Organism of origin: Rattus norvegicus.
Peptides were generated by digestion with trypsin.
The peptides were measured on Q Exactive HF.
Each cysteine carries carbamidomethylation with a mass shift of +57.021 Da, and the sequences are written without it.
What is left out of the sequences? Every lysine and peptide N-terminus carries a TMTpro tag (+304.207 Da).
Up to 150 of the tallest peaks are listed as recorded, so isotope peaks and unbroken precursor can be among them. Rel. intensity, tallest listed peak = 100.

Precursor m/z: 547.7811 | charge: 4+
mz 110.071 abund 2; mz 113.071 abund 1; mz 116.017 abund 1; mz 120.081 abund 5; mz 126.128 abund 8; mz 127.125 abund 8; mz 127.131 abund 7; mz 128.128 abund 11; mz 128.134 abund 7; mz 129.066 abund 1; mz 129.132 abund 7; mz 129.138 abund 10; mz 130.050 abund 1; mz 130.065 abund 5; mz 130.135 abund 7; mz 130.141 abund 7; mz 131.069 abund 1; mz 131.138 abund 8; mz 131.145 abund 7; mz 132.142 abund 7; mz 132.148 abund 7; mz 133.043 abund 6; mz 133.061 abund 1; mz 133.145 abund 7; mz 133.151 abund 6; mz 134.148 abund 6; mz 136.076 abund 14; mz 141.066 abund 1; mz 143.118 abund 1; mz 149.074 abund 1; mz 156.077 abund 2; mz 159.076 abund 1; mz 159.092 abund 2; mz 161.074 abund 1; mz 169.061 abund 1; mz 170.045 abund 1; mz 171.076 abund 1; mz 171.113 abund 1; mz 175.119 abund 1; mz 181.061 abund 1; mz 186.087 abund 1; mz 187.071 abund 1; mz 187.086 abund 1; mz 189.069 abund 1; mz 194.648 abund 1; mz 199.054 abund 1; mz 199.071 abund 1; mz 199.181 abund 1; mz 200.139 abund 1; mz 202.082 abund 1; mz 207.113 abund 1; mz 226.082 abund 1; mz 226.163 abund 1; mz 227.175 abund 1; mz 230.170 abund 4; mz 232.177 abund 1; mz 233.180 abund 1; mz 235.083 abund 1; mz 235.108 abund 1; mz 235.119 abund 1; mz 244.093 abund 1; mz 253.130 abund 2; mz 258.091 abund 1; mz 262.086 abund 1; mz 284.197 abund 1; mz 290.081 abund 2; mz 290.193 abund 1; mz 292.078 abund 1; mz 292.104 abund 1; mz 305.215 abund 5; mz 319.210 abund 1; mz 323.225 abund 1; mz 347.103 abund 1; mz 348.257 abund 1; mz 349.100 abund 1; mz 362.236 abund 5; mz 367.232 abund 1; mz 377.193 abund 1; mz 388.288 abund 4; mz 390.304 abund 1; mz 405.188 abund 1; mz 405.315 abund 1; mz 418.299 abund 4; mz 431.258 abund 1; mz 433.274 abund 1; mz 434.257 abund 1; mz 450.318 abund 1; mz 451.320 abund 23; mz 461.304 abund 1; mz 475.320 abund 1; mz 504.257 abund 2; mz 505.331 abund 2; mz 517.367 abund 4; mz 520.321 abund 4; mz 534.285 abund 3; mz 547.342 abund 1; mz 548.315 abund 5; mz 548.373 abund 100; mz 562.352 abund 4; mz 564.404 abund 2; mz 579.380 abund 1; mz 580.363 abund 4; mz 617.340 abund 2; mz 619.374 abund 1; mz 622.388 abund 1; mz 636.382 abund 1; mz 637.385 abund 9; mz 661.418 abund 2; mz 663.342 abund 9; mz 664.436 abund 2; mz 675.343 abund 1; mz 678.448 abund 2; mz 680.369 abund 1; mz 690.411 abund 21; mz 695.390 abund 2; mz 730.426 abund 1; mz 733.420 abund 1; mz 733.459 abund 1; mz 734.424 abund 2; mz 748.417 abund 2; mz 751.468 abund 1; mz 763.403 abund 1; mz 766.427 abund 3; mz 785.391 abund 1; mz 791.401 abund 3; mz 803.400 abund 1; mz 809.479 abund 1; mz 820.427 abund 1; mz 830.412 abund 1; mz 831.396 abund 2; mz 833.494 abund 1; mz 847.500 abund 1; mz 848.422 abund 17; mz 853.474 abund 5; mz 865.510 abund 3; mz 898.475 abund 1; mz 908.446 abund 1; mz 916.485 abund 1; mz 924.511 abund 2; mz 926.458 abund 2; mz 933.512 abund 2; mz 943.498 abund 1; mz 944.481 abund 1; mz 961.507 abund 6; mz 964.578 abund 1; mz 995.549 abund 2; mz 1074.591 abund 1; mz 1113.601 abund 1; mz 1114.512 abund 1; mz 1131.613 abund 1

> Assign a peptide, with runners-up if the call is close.
GWDQGLLGMCEGEK (confident, 99%)

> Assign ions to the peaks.
* 126.13 = reporter ion
* 127.13 = reporter ion
* 127.13 = reporter ion
* 128.13 = reporter ion
* 128.13 = reporter ion
* 129.13 = reporter ion
* 129.14 = reporter ion
* 130.14 = reporter ion
* 130.14 = reporter ion
* 131.14 = reporter ion
* 131.15 = reporter ion
* 132.14 = reporter ion
* 132.15 = reporter ion
* 133.04 = C(cam) immonium
* 133.15 = reporter ion
* 133.15 = reporter ion
* 134.15 = reporter ion
* 143.12 = int GL-CO
* 159.08 = int EG-CO
* 159.09 = W immonium
* 161.07 = int GM-CO
* 169.06 = int EG-H2O
* 171.11 = int GL
* 186.09 = int QG
* 187.07 = int EG
* 189.07 = int GM
* 199.18 = int LL-CO
* 226.16 = y1^2
* 227.18 = int LL
* 244.09 = int DQ
* 262.09 = int CE-CO
* 284.20 = int GLL
* 290.08 = int CE
* 292.08 = int MC
* 305.22 = whole tag
* 347.10 = int CEG
* 349.10 = int GMC
* 362.24 = b1
* 451.32 = y1
* 520.32 = a2
* 562.35 = y2-H2O
* 580.36 = y2
* 619.37 = y3-H2O
* 637.39 = y3
* 663.34 = b3
* 748.42 = y4-H2O
* 763.40 = a4
* 766.43 = y4
* 791.40 = b4
* 820.43 = a5
* 830.41 = b5-H2O
* 831.40 = b5-NH3
* 848.42 = b5
* 908.45 = y5-H2O
* 926.46 = y5
* 933.51 = a6
* 943.50 = b6-H2O
* 944.48 = b6-NH3
* 961.51 = b6
* 1074.59 = b7
* 1113.60 = b8-H2O
* 1114.51 = y7
* 1131.61 = b8